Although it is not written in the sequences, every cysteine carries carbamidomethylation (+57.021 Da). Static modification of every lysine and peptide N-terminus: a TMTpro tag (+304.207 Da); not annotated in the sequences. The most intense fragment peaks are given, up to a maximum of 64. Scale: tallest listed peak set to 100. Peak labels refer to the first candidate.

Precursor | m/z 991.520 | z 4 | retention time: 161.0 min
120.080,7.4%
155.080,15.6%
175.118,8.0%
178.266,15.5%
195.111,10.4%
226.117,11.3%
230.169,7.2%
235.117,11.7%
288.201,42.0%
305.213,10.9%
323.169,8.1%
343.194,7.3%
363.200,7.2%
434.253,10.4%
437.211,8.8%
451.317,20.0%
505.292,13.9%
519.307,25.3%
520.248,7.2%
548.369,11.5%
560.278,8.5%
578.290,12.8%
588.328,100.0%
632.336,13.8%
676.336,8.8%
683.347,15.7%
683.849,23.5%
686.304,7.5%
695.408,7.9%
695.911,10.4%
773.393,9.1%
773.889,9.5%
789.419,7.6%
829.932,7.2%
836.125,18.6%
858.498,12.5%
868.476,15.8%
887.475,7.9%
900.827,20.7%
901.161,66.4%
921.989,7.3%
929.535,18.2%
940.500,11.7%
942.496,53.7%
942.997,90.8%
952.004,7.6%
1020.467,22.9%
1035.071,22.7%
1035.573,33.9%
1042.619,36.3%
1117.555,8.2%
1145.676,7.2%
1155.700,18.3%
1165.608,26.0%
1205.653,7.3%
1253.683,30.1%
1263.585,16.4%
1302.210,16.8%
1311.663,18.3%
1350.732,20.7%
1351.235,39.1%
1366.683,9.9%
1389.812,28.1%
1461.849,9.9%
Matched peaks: y_1 175.118 | y_2 288.201 | y_8 858.498 | y_9 929.535 | y_10 1042.619 | y_11 1155.700 | y_13 1389.812 | y_13²⁺ 695.408 | y_22²⁺ 1035.071 | y_27²⁺ 1253.683 | y_27³⁺ 836.125 | y_28²⁺ 1302.210 | y_28³⁺ 868.476 | y_29²⁺ 1350.732 | y_29³⁺ 900.827 | b_1 434.253 | b_2 505.292 | b_3 686.304 | b_10 1263.585 | b_3-H3PO4 588.328 | b_7-H3PO4 940.500 | b_7-H2O 1020.467 | b_10-H3PO4 1165.608 | internal PG 155.080 | internal PP 195.111 | internal PGA 226.117 | internal PH 235.117 | internal PGAP 323.169 | internal LAAS 343.194 | internal APPP 363.200 | internal PGPGGA 437.211 | cleaved tag 305.213 | y_13²⁺ iso1 695.911 | y_22²⁺ iso1 1035.573 | y_29²⁺ iso1 1351.235
Call: EAT[Phospho]PPGTPGAPPPPATAPGPGGATAAPHLLAASILADLR
Reliability: very likely, 90%
PTMs: phosphorylation on T3; Formula: C168[13C]7H282N45[15N]2O55P; Theoretical neutral mass: 3962.0628 Da; Intensity explained: 58%; Bonds covered: 14 of 38; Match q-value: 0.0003; Precursor neutral mass: 3962.051 Da; Order not fixed by the main ion series: P4-A10, P13-A17, P18-A26, P27-H28, A32-D37

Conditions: The sample was digested using trypsin. Fragmentation | HCD.